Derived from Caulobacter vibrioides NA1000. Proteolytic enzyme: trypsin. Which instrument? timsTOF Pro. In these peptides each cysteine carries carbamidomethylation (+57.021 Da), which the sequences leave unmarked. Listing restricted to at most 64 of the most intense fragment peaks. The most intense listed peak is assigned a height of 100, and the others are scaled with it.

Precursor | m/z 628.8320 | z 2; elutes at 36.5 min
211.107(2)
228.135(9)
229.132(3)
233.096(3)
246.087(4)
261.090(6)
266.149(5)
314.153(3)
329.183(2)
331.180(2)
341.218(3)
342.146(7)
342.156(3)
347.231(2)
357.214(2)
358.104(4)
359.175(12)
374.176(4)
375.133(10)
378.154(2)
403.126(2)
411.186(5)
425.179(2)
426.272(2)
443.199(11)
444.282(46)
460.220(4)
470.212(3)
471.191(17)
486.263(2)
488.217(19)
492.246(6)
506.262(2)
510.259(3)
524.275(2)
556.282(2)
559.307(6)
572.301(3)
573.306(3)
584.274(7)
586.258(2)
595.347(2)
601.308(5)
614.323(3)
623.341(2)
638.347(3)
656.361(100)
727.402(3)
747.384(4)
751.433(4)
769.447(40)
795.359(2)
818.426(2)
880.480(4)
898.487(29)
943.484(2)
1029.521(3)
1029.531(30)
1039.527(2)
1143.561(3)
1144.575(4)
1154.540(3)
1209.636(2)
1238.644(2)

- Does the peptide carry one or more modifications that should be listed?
  No.

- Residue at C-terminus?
  K, lysine.

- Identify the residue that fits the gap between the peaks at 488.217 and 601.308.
  Spacing 113.091 -> leucine or isoleucine (L/I), residue mass 113.084.

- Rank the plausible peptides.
  1. LNMELPDPTVK (near certain)

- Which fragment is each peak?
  [(211.11, "b2-17"), (228.14, "b2"), (233.10, "int(ME-28)"), (261.09, "int(ME)"), (331.18, "a3"), (342.15, "b3-17"), (347.23, "y3"), (359.18, "b3"), (374.18, "int(MEL)"), (375.13, "int(NME)"), (411.19, "int(PDPT)"), (426.27, "y4-18"), (444.28, "y4"), (460.22, "a4"), (470.21, "b4-18"), (471.19, "b4-17"), (488.22, "b4"), (506.26, "y9-18^2"), (510.26, "int(PDPTV)"), (559.31, "y5"), (573.31, "a5"), (584.27, "b5-17"), (601.31, "b5"), (638.35, "y6-18"), (656.36, "y6"), (751.43, "y7-18"), (769.45, "y7"), (880.48, "y8-18"), (898.49, "y8"), (1029.53, "y9"), (1143.56, "y10")]

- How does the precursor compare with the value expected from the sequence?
  The error is +1.0 ppm relative to the theoretical m/z of 628.8314.